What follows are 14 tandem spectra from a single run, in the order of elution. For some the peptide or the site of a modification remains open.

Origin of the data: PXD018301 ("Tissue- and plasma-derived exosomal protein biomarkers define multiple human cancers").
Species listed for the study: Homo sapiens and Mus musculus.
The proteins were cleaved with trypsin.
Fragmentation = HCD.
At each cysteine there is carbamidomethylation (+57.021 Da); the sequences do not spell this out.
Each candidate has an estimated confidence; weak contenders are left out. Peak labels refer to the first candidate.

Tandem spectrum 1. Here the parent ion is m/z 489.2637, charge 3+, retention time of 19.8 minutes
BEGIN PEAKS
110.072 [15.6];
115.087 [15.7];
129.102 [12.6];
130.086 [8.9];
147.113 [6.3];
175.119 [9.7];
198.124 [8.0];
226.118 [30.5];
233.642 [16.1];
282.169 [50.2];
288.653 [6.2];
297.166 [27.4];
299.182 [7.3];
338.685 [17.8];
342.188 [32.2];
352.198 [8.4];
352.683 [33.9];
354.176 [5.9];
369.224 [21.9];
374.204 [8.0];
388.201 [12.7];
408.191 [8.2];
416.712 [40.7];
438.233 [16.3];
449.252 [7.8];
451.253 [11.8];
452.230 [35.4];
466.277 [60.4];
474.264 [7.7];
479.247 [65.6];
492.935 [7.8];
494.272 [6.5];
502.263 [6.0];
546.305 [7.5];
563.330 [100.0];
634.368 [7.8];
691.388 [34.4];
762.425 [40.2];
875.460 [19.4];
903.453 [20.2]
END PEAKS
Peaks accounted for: [(175.119, "y1 +R"), (369.224, "y3 +PP"), (466.277, "y4 +P"), (233.642, "y4 2+"), (563.330, "y5 +P"), (282.169, "y5 2+"), (634.368, "y6 +A"), (691.388, "y7 +G"), (762.425, "y8 +A"), (494.272, "y10 2+ +PQ"), (342.188, "b3 +GQR"), (479.247, "b4 +H"), (288.653, "b5 2+ +P"), (352.683, "b6 2+ +Q"), (388.201, "b7 2+ +A"), (416.712, "b8 2+ +G"), (903.453, "b9 +A"), (452.230, "b9 2+"), (352.198, "y3-NH3"), (449.252, "y4-NH3"), (546.305, "y5-NH3"), (451.253, "a4"), (875.460, "a9"), (198.124, "internal PQ-CO"), (226.118, "internal PQ"), (354.176, "internal PQAG"), (110.072, "imm(H)")]
Peptide call: GQRHPQAGAPPPPR (99%)
Monoisotopic mass: 1464.7698 Da
Mass error: -0.4 ppm
Bond coverage: 10 of 13
Precursor neutral mass: 1464.769 Da
Order not shown by the fragments: G1-R3

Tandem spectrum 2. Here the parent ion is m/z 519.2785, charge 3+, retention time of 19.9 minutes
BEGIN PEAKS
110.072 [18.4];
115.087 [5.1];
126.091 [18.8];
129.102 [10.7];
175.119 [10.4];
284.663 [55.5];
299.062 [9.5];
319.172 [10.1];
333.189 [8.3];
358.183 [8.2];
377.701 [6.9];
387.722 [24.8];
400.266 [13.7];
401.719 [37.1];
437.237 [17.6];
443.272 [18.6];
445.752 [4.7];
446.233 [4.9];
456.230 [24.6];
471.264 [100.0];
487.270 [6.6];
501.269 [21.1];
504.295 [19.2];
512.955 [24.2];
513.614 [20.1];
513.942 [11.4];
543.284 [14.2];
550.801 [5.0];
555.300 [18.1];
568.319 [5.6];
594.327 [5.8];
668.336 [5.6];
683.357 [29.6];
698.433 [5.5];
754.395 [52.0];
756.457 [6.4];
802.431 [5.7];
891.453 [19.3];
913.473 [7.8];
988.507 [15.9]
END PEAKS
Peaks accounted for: [(175.119, "y1 +R"), (319.172, "y3 +GS"), (456.230, "y4 +H"), (555.300, "y5 +V"), (683.357, "y6 +Q"), (754.395, "y7 +A"), (377.701, "y7 2+"), (891.453, "y8 +H"), (446.233, "y8 2+"), (988.507, "y9 +P"), (543.284, "y10 2+ +P"), (358.183, "b4"), (471.264, "b5 +L"), (568.319, "b6 +P"), (284.663, "b6 2+"), (333.189, "b7 2+ +P"), (802.431, "b8 +H"), (401.719, "b8 2+"), (437.237, "b9 2+ +A"), (501.269, "b10 2+ +Q"), (550.801, "b11 2+ +V"), (443.272, "a5"), (110.072, "imm(H)")]
Peptide call: RGGSLPPHAQVHGSR (99%)
Monoisotopic mass: 1554.8128 Da
Mass error: +0.6 ppm
Bond coverage: 10 of 14
Precursor neutral mass: 1554.814 Da
Order not shown by the fragments: R1-S4, G13-S14

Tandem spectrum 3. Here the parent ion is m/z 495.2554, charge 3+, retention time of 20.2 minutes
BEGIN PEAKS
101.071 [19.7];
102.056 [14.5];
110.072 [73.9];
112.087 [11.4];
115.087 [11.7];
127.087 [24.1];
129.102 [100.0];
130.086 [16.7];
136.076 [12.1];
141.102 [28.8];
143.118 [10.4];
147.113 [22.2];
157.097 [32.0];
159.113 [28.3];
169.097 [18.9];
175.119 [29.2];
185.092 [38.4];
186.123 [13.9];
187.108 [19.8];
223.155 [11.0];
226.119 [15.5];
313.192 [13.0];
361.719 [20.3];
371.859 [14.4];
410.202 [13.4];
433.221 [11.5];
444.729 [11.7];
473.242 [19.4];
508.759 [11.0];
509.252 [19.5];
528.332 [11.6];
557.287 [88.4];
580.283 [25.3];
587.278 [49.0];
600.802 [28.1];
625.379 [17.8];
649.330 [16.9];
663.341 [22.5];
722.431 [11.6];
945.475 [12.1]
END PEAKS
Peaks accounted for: [(147.113, "y1 +K"), (663.341, "y6"), (444.729, "y8 2+ +PQ"), (945.475, "y9 +G"), (473.242, "y9 2+"), (508.759, "y10 2+ +A"), (557.287, "y11 2+ +P"), (600.802, "y12 2+ +S"), (649.330, "y13 2+ +P"), (433.221, "y13 3+"), (187.108, "b2 +VS"), (129.102, "y1-H2O"), (130.086, "y1-NH3"), (169.097, "b2-H2O"), (159.113, "a2"), (226.119, "internal PAG"), (410.202, "internal PSPAG"), (101.071, "imm(Q)"), (102.056, "imm(E)"), (112.087, "imm(R-NH3)")]
Peptide call: VSPSPAGPQGSSERK (99%)
Monoisotopic mass: 1482.7427 Da
Mass error: +1.1 ppm
Bond coverage: 8 of 14
Precursor neutral mass: 1482.744 Da
Order not shown by the fragments: V1-S2, P8-Q9, G10-R14

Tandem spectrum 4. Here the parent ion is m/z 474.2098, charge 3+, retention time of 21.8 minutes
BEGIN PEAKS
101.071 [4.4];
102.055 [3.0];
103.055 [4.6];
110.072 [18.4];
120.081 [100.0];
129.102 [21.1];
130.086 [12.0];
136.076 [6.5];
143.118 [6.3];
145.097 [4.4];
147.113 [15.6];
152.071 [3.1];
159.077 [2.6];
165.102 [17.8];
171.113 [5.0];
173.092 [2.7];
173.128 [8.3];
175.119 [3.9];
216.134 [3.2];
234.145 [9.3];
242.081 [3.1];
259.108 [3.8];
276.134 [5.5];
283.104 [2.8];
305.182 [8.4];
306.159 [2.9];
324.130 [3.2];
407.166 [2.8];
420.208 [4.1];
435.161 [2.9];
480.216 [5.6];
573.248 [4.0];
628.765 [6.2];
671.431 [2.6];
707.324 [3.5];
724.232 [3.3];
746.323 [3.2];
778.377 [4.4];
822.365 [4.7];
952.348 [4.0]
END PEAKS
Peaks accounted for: [(147.113, "y1 +K"), (234.145, "y2 +S"), (305.182, "y3 +A"), (420.208, "y4 +D"), (822.365, "y7 +CEI"), (480.216, "y8 2+ +H"), (573.248, "y10 2+ +GE"), (276.134, "b2 +FQ"), (129.102, "y1-H2O"), (130.086, "y1-NH3"), (216.134, "y2-H2O"), (259.108, "b2-NH3"), (159.077, "internal AS"), (324.130, "internal GEH"), (101.071, "imm(Q)"), (102.055, "imm(E)"), (110.072, "imm(H)"), (120.081, "imm(F)")]
Peptide call: FQGEHCEIDASK (99%)
Monoisotopic mass: 1419.6089 Da
Mass error: -0.9 ppm
Bond coverage: 7 of 11
Precursor neutral mass: 1419.608 Da
Order not shown by the fragments: F1-Q2, G3-E4, C6-I8

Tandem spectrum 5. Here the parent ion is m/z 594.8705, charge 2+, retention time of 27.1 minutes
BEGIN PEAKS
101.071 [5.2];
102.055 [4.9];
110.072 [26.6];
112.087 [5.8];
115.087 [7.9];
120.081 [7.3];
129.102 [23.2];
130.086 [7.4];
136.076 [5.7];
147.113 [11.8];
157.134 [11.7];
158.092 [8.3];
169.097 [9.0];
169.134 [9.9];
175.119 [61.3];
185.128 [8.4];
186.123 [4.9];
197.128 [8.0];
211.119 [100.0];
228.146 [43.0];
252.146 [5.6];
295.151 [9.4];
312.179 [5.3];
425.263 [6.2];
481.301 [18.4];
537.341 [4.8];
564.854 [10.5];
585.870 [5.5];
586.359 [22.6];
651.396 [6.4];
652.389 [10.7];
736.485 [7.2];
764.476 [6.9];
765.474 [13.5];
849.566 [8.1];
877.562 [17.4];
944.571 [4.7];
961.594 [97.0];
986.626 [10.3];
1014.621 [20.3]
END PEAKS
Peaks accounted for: [(175.119, "y1 +R"), (312.179, "y2 +H"), (425.263, "y3 +L"), (652.389, "y5 +NI"), (765.474, "y6 +I"), (961.594, "y8 +PV"), (481.301, "y8 2+"), (228.146, "b2 +AR"), (651.396, "b6"), (764.476, "b7 +I"), (877.562, "b8 +L"), (1014.621, "b9 +H"), (158.092, "y1-NH3"), (295.151, "y2-NH3"), (944.571, "y8-NH3"), (211.119, "b2-NH3"), (736.485, "a7"), (849.566, "a8"), (986.626, "a9"), (585.870, "precursor-H2O 2+"), (586.359, "precursor-NH3 2+"), (169.134, "internal PV-CO"), (197.128, "internal PV"), (537.341, "internal PVINI"), (110.072, "imm(H)"), (112.087, "imm(R-NH3)")]
Peptide call: ARPVINILHR (99%)
Monoisotopic mass: 1187.7251 Da
Mass error: +1.1 ppm
Bond coverage: 7 of 9
Precursor neutral mass: 1187.726 Da
Order not shown by the fragments: A1-R2, P3-V4

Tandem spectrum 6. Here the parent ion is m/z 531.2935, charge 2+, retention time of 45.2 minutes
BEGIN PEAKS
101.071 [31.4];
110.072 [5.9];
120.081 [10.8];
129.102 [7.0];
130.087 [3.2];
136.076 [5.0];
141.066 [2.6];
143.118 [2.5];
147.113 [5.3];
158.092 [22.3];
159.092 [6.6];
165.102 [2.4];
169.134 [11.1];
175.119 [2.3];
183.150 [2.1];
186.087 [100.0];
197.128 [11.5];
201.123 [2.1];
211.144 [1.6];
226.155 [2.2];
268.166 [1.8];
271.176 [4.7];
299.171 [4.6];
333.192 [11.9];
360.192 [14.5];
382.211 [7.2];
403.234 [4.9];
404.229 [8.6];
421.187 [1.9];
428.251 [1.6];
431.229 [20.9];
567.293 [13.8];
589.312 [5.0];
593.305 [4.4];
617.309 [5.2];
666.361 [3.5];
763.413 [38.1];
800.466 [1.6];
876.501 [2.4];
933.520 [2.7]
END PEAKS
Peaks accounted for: [(175.119, "y1 +R"), (763.413, "y6"), (382.211, "y6 2+"), (876.501, "y7 +L"), (933.520, "y8 +G"), (186.087, "b2 +QG"), (299.171, "b3 +L"), (101.071, "a1"), (158.092, "a2"), (271.176, "a3")]
Peptide call: QGLM(ox)SQILR (90%)
Monoisotopic mass: 1060.5699 Da
Mass error: +2.4 ppm
Bond coverage: 4 of 8
Precursor neutral mass: 1060.572 Da
Order not shown by the fragments: M4-L8

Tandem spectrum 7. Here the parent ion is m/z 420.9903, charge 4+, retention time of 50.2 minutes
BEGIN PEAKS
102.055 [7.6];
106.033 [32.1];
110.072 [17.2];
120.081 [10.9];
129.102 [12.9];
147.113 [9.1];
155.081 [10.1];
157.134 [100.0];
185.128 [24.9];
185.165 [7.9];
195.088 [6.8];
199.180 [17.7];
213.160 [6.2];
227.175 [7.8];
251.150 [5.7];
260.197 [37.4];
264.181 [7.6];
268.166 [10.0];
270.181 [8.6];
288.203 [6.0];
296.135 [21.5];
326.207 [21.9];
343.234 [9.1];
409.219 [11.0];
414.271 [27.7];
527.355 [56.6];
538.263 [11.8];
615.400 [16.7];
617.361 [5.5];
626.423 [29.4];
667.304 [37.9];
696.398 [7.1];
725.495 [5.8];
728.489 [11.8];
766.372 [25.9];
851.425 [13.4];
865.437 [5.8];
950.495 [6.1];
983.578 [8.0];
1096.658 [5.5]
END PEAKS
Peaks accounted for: [(147.113, "y1 +K"), (260.197, "y2 +L"), (615.400, "y5 +EIL"), (129.102, "y1-H2O"), (102.055, "imm(E)"), (110.072, "imm(H)")]
Peptide call: DGALHMIGSLAEILLK (60%); else anything else (40%)
Precursor neutral mass: 1679.932 Da

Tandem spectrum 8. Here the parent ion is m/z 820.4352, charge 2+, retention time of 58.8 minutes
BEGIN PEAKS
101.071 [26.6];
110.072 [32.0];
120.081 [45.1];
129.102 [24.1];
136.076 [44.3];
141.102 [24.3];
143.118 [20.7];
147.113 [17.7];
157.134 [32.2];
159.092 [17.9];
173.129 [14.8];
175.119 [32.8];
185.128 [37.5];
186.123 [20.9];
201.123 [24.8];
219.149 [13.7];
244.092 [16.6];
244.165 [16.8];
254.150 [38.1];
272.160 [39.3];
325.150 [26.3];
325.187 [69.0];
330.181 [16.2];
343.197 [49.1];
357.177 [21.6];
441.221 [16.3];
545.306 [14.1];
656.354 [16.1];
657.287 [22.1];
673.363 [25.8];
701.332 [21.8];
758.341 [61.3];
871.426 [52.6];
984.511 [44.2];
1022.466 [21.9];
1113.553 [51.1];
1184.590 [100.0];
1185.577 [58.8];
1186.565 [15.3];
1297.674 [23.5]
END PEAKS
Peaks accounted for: [(175.119, "y1 +R"), (441.221, "y3 +HE"), (758.341, "y6 +TSE"), (871.426, "y7 +L"), (984.511, "y8 +L"), (1113.553, "y9 +E"), (1184.590, "y10 +A"), (1297.674, "y11 +I"), (185.128, "b2 +AL"), (272.160, "b3 +S"), (343.197, "b4 +A"), (656.354, "b7 +IAE"), (254.150, "b3-H2O"), (325.187, "b4-H2O"), (157.134, "a2"), (244.165, "a3"), (173.129, "internal LS-CO"), (201.123, "internal LS"), (110.072, "imm(H)")]
Peptide call: ALSAIAELLTSEHER (99%)
Monoisotopic mass: 1638.8577 Da
Mass error: -1.1 ppm
Bond coverage: 10 of 14
Precursor neutral mass: 1638.856 Da
Order not shown by the fragments: A1-L2, T10-E12, H13-E14

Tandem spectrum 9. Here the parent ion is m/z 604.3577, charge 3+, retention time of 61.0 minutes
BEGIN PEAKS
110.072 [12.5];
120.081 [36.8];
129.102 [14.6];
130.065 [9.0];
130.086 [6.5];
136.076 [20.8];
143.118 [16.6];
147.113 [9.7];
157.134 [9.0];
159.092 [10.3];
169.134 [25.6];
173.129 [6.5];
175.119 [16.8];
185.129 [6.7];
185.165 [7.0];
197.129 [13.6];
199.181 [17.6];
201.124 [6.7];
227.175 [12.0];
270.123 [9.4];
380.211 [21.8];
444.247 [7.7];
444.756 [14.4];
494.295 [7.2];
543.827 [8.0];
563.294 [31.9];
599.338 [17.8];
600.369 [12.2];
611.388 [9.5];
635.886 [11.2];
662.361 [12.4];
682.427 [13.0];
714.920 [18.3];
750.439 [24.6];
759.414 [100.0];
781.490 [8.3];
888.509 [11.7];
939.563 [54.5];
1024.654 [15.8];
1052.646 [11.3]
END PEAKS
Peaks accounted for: [(175.119, "y1 +R"), (563.294, "y4 +TTW"), (662.361, "y5 +V"), (759.414, "y6 +P"), (380.211, "y6 2+"), (227.175, "b2 +LI"), (611.388, "b5 +RID"), (682.427, "b6 +A"), (781.490, "b7 +V"), (939.563, "b9 +TG"), (1052.646, "b10 +I"), (199.181, "a2"), (1024.654, "a10"), (169.134, "internal PV-CO"), (173.129, "internal VT-CO"), (197.129, "internal PV"), (201.124, "internal VT"), (159.092, "imm(W)")]
Peptide call: LIRIDAVTGIPVTTWR (99%)
Monoisotopic mass: 1810.0465 Da
Mass error: +2.6 ppm
Bond coverage: 9 of 15
Precursor neutral mass: 1810.051 Da
Order not shown by the fragments: R3-D5, T8-G9, T13-W15

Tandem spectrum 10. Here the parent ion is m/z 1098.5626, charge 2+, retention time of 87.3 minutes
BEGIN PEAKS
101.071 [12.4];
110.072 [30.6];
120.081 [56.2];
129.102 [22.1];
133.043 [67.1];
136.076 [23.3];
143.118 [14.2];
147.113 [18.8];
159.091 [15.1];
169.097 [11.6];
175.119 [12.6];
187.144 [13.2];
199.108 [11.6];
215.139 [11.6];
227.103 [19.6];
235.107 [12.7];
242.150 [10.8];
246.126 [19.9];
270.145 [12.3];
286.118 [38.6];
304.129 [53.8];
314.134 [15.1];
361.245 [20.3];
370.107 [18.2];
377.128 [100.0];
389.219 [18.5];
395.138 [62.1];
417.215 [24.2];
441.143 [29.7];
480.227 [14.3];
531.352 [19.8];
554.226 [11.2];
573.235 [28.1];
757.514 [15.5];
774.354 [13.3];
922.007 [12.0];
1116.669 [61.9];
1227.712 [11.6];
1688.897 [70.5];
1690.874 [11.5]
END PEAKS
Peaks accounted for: [(147.113, "y1 +K"), (361.245, "y3 +TI"), (531.352, "y5 +GI"), (757.514, "y7 +LL"), (1116.669, "y10 +PFD"), (1688.897, "y15"), (235.107, "b2 +FS"), (395.138, "b3 +C"), (129.102, "y1-H2O"), (1227.712, "y11-NH3"), (377.128, "b3-H2O"), (187.144, "internal IT-CO"), (199.108, "internal PE-CO"), (215.139, "internal IT"), (227.103, "internal PE"), (314.134, "internal PES"), (573.235, "internal PESMQ"), (101.071, "imm(Q)"), (120.081, "imm(F)"), (133.043, "imm(C(cam))")]
Peptide call: FSCIPESMQPFDLLGITIK (90%)
Monoisotopic mass: 2195.1006 Da
Mass error: +4.6 ppm
Bond coverage: 8 of 18
Precursor neutral mass: 2195.111 Da
Order not shown by the fragments: F1-S2, P5-Q9, P10-D12, G15-I16, T17-I18

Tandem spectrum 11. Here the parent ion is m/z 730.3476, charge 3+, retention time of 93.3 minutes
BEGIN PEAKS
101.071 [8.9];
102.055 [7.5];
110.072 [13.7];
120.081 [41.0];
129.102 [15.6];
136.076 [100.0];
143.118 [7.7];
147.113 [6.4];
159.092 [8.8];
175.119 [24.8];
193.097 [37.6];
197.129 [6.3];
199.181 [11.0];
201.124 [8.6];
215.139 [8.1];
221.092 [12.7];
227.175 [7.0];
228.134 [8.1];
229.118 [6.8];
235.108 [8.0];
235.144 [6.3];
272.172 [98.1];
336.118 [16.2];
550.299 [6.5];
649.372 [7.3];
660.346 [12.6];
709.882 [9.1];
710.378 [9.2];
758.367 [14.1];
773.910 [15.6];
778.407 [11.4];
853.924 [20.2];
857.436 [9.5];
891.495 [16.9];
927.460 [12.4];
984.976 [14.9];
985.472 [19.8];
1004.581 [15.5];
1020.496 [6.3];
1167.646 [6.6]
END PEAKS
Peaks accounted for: [(175.119, "y1 +R"), (660.346, "y10 2+"), (709.882, "y11 2+ +V"), (773.910, "y12 2+ +Q"), (853.924, "y13 2+ +C"), (927.460, "y14 2+ +F"), (984.976, "y15 2+ +D"), (221.092, "b2 +GY"), (336.118, "b3 +D"), (193.097, "a2"), (228.134, "internal QV"), (101.071, "imm(Q)"), (102.055, "imm(E)"), (120.081, "imm(F)"), (136.076, "imm(Y)"), (159.092, "imm(W)"), (710.378, "y11 2+ isotope"), (985.472, "y15 2+ isotope")]
Peptide call: GYDFCQVLQWFAERVDR (90%)
Monoisotopic mass: 2188.0160 Da
Mass error: +2.3 ppm
Bond coverage: 7 of 16
Precursor neutral mass: 2188.021 Da
Order not shown by the fragments: G1-Y2, L8-D16

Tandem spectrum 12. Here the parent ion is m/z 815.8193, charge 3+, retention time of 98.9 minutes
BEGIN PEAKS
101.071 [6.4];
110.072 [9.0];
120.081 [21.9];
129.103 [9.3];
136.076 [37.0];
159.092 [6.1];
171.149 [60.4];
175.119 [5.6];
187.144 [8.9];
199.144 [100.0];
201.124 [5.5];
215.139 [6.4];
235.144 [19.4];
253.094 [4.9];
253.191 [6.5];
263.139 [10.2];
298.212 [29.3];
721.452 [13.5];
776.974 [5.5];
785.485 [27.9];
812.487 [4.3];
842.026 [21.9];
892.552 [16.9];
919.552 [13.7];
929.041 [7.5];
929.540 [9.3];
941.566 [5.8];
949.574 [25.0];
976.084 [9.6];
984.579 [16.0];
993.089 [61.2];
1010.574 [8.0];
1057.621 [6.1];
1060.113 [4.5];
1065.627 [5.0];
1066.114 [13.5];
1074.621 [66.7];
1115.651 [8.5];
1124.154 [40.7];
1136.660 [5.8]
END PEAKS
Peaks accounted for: [(721.452, "y13 2+"), (785.485, "y14 2+ +Q"), (842.026, "y15 2+ +I"), (892.552, "y16 2+ +T"), (949.574, "y17 2+ +N"), (993.089, "y18 2+ +S"), (1074.621, "y19 2+ +Y"), (1124.154, "y20 2+ +V"), (199.144, "b2 +VV"), (298.212, "b3 +V"), (129.103, "y1-H2O"), (776.974, "y14-NH3 2+"), (984.579, "y18-NH3 2+"), (1066.114, "y19-NH3 2+"), (1115.651, "y20-NH3 2+"), (171.149, "a2"), (187.144, "internal TI-CO"), (201.124, "internal SI"), (215.139, "internal TI"), (235.144, "internal VY-CO"), (263.139, "internal VY"), (101.071, "imm(Q)"), (136.076, "imm(Y)")]
Peptide call: VVVYSNTIQSIIAIIRAMGRLK (90%)
Monoisotopic mass: 2444.4301 Da
Mass error: +2.4 ppm
Bond coverage: 8 of 21
Precursor neutral mass: 2444.436 Da
Order not shown by the fragments: S10-K22

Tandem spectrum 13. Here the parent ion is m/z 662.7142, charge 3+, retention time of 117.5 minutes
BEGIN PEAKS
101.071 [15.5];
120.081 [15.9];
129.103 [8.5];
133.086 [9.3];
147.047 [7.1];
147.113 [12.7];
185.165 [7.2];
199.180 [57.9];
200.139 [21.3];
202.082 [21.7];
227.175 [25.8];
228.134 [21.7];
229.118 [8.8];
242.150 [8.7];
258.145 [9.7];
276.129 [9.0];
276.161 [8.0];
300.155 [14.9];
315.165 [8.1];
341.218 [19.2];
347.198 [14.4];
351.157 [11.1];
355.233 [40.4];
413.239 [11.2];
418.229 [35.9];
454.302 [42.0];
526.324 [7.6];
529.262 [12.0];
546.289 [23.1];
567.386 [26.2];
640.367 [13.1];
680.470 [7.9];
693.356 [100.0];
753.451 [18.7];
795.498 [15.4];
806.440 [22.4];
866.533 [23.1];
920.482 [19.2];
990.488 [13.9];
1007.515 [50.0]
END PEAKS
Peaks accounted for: [(147.113, "y1 +K"), (418.229, "y4 +AAE"), (546.289, "y5 +Q"), (693.356, "y6 +F"), (806.440, "y7 +I"), (920.482, "y8 +N"), (1007.515, "y9 +S"), (227.175, "b2 +II"), (355.233, "b3 +Q"), (454.302, "b4 +V"), (567.386, "b5 +I"), (680.470, "b6 +L"), (795.498, "b7 +D"), (866.533, "b8 +A"), (129.103, "y1-H2O"), (258.145, "y2-H2O"), (529.262, "y5-NH3"), (990.488, "y9-NH3"), (199.180, "a2"), (200.139, "internal QV-CO"), (202.082, "internal SN"), (228.134, "internal QV"), (229.118, "internal LD"), (242.150, "internal IQ"), (300.155, "internal LDA"), (315.165, "internal ISN"), (341.218, "internal IQV"), (413.239, "internal ILDA"), (101.071, "imm(Q)"), (120.081, "imm(F)")]
Peptide call: IIQVILDAISNIFQAAEK (99%)
Monoisotopic mass: 1985.1197 Da
Mass error: +0.5 ppm
Bond coverage: 14 of 17
Precursor neutral mass: 1985.121 Da
Order not shown by the fragments: A15-E17

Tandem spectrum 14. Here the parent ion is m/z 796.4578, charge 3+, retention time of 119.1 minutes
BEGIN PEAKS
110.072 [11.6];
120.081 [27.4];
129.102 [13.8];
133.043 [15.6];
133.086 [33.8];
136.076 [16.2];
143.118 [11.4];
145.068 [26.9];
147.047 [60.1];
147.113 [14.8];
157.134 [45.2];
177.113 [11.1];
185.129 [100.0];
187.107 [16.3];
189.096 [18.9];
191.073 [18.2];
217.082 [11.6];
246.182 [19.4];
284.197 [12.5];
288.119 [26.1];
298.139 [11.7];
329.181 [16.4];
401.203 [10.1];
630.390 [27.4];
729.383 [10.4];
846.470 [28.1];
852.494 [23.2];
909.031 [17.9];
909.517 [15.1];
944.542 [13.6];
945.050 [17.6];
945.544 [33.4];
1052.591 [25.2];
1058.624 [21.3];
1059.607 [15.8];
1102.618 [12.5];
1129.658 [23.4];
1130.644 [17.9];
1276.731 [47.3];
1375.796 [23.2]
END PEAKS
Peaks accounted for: [(147.113, "y1 +K"), (246.182, "y2 +V"), (630.390, "y5 +LRD"), (846.470, "y7 +TD"), (945.544, "y8 +V"), (1058.624, "y9 +L"), (1129.658, "y10 +A"), (1276.731, "y11 +F"), (1375.796, "y12 +V"), (852.494, "y15 2+ +TNL"), (909.031, "y16 2+ +L"), (944.542, "y17 2+ +A"), (1052.591, "y19 2+ +SE"), (185.129, "b2 +LA"), (284.197, "b3 +V"), (129.102, "y1-H2O"), (157.134, "a2"), (187.107, "internal VS"), (217.082, "internal SE"), (288.119, "internal SEA"), (329.181, "internal LTN"), (401.203, "internal SEAL"), (120.081, "imm(F)"), (945.050, "y17 2+ isotope")]
Peptide call: LAVSEALTNLVFALVTDLRDVK (99%)
Monoisotopic mass: 2386.3472 Da
Mass error: +1.8 ppm
Bond coverage: 14 of 21
Precursor neutral mass: 2386.352 Da
Order not shown by the fragments: L1-A2, S4-E5, T8-L10, T16-D17, L18-D20